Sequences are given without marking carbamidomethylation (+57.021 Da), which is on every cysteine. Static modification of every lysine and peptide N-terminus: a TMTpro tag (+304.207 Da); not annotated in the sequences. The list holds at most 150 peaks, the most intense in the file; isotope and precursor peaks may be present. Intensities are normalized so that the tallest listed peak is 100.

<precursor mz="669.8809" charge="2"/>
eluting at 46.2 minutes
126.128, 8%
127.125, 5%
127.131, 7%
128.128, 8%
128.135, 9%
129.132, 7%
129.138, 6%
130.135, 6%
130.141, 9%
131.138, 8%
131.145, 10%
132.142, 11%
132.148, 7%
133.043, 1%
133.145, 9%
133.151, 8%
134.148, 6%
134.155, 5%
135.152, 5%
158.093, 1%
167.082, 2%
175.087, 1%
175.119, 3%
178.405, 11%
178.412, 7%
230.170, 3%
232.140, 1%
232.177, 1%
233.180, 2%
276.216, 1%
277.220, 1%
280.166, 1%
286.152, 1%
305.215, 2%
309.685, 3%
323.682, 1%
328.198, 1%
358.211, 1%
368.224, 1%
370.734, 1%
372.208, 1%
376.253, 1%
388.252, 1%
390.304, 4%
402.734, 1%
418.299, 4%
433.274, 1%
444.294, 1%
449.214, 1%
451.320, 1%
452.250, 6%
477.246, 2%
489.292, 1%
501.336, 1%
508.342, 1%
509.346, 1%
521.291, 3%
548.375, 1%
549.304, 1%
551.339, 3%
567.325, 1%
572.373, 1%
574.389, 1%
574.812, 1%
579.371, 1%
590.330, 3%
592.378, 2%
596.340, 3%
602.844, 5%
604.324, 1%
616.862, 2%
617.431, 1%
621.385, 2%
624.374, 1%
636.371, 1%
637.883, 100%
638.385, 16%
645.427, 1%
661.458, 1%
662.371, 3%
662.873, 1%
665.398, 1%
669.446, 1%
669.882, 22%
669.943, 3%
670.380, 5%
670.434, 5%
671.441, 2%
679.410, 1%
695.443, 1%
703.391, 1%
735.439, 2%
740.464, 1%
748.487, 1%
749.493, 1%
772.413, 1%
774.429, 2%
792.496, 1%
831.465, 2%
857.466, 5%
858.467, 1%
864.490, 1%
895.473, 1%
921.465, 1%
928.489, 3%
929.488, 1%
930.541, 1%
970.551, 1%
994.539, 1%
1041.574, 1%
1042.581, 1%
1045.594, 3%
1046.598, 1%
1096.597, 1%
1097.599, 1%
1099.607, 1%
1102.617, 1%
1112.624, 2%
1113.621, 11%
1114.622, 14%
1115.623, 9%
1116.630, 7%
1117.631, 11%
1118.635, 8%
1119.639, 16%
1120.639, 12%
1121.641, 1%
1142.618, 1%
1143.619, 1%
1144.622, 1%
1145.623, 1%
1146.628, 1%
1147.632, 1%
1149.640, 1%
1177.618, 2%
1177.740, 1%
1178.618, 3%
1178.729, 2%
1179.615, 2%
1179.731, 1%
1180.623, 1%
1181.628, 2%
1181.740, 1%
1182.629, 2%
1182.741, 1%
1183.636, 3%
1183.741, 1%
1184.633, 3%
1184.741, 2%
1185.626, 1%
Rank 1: LM(+15.99)AVCVLGR
Probability: 0.90
Theoretical neutral mass: 1337.7484 Da; Precursor error: -0.9 ppm; Matched intensity: 57%; Bond coverage: 8 of 8; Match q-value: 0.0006; Taxon: Homo sapiens; Neutral mass: 1337.747 Da; Cleavage: one end was not made by the enzyme; Residues whose order the peaks leave open: none
Assignments: 637.88 (precursor-CH4SO++); 669.88 (precursor++); 638.39 (precursor-CH4SO++ M+1); 132.14 (tag reporter); 131.15 (tag reporter); 130.14 (tag reporter); 128.14 (tag reporter); 133.15 (tag reporter); 133.15 (tag reporter); 126.13 (tag reporter); 131.14 (tag reporter); 128.13 (tag reporter); 129.13 (tag reporter); 127.13 (tag reporter); 132.15 (tag reporter); 129.14 (tag reporter); 134.15 (tag reporter); 130.14 (tag reporter); 670.38 (precursor++ M+1); 135.15 (tag reporter); 857.47 (y8-CH4SO); 127.13 (tag reporter); 134.16 (tag reporter); 390.30 (a1); 418.30 (b1); 175.12 (y1); 305.22 (cleaved tag); 774.43 (y7); 735.44 (b4); 671.44 (b4-CH4SO); 930.54 (b6-CH4SO); 636.37 (b3); 994.54 (b6); 895.47 (b5); 572.37 (b3-CH4SO); 232.14 (y2); 501.34 (b2-CH4SO); 604.32 (y5); 703.39 (y6); 858.47 (y8-CH4SO M+1); 444.29 (y4); 158.09 (y1-NH3); 921.47 (y8); 133.04 (C(cam) immonium); 328.20 (y3-NH3)

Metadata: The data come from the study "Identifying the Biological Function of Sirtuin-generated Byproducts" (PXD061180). Sample: Homo sapiens. Recorded for this sample: strain: HCT116; material: cell lysate; extract: soluble fraction after 48-58 °C heat gradient; multiplexed treatments: water control, O-acetyl-ADP-ribose, ADP-ribose, nicotinamide, NAD, AMP (1 mM each). Proteolysis: trypsin. Spectra were acquired by HCD fragmentation; the instrument was Orbitrap Fusion Lumos.